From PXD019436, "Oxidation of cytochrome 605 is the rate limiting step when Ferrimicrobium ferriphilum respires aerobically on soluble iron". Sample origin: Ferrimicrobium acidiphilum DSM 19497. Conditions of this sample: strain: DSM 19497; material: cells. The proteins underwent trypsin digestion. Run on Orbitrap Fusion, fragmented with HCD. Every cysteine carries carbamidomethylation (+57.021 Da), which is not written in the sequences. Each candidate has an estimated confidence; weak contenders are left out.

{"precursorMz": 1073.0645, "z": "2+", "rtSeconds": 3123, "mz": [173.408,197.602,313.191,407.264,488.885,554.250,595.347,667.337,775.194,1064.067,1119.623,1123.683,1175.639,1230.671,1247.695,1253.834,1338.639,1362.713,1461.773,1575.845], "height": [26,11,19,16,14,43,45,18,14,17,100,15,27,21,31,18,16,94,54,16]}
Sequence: QALEELVDQPQWISTFLK
Conf.: high, 90%
Runners-up: none
Formula: C99H153N23O30
Calculated mass: 2144.1154 Da
Share of listed intensity explained: 74%
Bond coverage: 7 of 17
Protein match: Oligopeptide-binding protein AppA (appA1, A0A0D8FR19)
Organism: Ferrimicrobium acidiphilum
Observed mass: 2144.114 Da
Matched peaks:
| m/z | ion |
|---|---|
| 1119.62 | y9 |
| 1362.71 | y11 |
| 1461.77 | y12 |
| 595.35 | y5 |
| 554.25 | b5-NH3 |
| 1247.70 | y10 |
| 1230.67 | y10-NH3 |
| 313.19 | b3 |
| 667.34 | b6-NH3 |
| 1064.07 | precursor-H2O(2+) |
| 407.26 | y3 |